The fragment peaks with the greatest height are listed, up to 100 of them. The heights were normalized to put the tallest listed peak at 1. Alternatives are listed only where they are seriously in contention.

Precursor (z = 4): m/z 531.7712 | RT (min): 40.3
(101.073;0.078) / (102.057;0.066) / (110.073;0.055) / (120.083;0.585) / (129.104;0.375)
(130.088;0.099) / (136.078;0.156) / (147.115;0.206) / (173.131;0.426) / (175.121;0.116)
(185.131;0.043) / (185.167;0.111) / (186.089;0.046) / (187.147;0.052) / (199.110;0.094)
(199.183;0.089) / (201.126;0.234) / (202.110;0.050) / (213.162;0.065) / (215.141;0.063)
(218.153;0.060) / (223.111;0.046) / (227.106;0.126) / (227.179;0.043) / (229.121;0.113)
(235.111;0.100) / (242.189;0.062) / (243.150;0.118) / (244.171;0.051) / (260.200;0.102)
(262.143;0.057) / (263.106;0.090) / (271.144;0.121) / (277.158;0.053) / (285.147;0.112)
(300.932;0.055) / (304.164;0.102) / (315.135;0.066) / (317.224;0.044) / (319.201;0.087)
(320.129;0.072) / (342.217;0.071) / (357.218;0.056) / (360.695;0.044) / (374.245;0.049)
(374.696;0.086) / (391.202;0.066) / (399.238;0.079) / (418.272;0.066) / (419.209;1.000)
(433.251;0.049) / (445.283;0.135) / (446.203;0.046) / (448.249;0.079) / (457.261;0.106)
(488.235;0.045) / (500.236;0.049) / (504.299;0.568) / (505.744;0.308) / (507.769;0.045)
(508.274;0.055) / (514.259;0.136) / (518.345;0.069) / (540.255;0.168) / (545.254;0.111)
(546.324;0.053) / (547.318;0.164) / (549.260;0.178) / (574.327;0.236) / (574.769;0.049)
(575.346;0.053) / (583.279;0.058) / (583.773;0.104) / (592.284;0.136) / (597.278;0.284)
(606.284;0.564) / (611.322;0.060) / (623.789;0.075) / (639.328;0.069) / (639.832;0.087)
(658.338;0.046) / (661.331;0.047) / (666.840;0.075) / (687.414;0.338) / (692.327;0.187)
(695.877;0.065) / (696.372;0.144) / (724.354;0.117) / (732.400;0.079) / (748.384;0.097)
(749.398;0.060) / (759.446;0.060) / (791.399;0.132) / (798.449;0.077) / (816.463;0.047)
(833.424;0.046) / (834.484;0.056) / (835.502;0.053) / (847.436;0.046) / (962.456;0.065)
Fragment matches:
m/z 102.06: imm E
m/z 110.07: imm H
m/z 120.08: imm F
m/z 129.10: y1-H2O
m/z 130.09: y1-NH3
m/z 147.12: y1
m/z 175.12: b3-H2O(2+)
m/z 260.20: y2
m/z 315.14: int. EAN
m/z 357.22: y3-NH3
m/z 374.25: y3
m/z 374.70: b6(2+)
m/z 445.28: y4
m/z 448.25: y8-H2O(2+)
m/z 457.26: y8(2+)
m/z 505.74: b8(2+)
m/z 540.26: b9-H2O(2+)
m/z 549.26: b9(2+)
m/z 574.33: y5
m/z 592.28: int. PIEDH
m/z 597.28: b10-H2O(2+)
m/z 606.28: b10(2+)
m/z 611.32: b5
m/z 687.41: y6
m/z 748.38: b6
m/z 798.45: y7-H2O
m/z 816.46: y7
Call: RPIEDHFDSNPELEANLK, 99%
Formula: C92H142N26O32
Precursor error: +12.9 ppm
Protein: UTP--glucose-1-phosphate uridylyltransferase (galU, A0A2R7ZYQ2)
Residues: 62-79
Species: Carnobacterium divergens
Order not shown by the fragments: R1-D5, F7-D8
Probably mixed in: LKYLIDDGQEVTAK (3+, m/z 531.63): y2 218.15, b2 242.19, y3 319.20, y4 418.27, b4 518.35, y5 547.32, y7 732.40, y9 962.46

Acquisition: Experimental condition: material: bacterial cells; medium: meat simulation medium; time: exponential growth phase. Proteins were digested with trypsin. The fragmentation method was HCD, and the measurements were made on Q Exactive HF-X.